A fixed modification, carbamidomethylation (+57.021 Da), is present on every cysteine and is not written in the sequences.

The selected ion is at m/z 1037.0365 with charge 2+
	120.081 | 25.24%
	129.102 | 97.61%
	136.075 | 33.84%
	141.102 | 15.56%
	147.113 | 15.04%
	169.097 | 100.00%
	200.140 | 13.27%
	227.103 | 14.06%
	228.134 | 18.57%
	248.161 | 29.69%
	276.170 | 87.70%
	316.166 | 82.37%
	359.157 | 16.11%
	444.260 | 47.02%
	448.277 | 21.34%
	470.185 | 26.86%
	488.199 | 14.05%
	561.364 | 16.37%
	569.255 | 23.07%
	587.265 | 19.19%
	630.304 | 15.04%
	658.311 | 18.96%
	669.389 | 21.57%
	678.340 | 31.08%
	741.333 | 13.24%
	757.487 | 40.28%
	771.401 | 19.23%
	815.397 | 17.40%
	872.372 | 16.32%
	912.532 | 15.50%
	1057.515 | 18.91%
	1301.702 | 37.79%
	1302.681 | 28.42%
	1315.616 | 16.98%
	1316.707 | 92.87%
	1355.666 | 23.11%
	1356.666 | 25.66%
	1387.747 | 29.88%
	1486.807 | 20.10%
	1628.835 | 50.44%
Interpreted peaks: 147.113: y1+ +K, 912.532: y8+, 1316.707: y12+, 1387.747: y13+ +A, 1486.807: y14+ +V, 488.199: b5+, 587.265: b6+ +V, 129.102: y1-H2O+, 470.185: b5-H2O+, 569.255: b6-H2O+, 359.157: internal-VSDG, 136.075: imm Y
Suggested sequence: EVSDGVVAPGYSPEALEILK [0.90]
Calculated mass: 2072.0678 Da; Matched intensity: 32%; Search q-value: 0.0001; Neutral mass: 2072.058 Da; Residues whose order the peaks leave open: E1-G5, P9-S12, P13-L19

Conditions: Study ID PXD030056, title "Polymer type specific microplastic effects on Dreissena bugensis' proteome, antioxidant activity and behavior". This one is from Dreissena rostriformis bugensis. The sample: material: digestive gland. The protease used was trypsin. Analysis was carried out on Q Exactive HF-X.